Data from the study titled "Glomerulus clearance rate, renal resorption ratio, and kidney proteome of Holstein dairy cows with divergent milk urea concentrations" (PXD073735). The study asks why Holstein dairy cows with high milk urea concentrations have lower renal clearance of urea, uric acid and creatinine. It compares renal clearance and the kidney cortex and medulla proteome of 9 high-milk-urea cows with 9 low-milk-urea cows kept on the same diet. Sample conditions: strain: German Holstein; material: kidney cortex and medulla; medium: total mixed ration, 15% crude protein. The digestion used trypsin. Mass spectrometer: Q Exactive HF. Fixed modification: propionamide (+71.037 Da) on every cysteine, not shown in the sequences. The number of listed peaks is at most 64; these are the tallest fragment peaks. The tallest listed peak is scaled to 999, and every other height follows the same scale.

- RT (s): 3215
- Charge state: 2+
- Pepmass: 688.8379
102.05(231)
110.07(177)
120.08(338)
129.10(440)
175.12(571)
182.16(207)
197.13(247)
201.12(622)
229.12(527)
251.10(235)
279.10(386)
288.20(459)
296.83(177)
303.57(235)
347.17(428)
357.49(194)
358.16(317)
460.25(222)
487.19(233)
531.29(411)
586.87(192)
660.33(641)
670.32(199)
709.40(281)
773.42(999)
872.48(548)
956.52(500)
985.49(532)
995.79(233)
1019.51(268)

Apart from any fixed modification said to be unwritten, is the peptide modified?
Yes, it is modified: oxidation on M4.

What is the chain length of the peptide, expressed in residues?
It contains 12 residues.

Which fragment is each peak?
y1 +R	175.12
y3 +GD	347.17
y4 +I	460.25
y5 +A	531.29
y6 +E	660.33
y7 +L	773.42
y8 +V	872.48
y9 +M(+15.99)	1019.51
b2 +VE	229.12
b3 +E	358.16
b4-H2O	487.19
a2	201.12
immonium E	102.05

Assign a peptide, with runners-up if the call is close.
VEEM(+15.99)VLEAIGDR (very high)

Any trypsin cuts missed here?
It has none.

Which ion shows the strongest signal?
The ion at m/z 773.42 is y7, corresponding to the last 7 residues (LEAIGDR), charge 1+.

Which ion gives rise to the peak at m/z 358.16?
Peak at m/z 358.16, assigned b3: the first 3 residues (VEE), charge 1+.

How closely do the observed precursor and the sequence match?
Theoretical m/z 688.8399; mass error -3.0 ppm.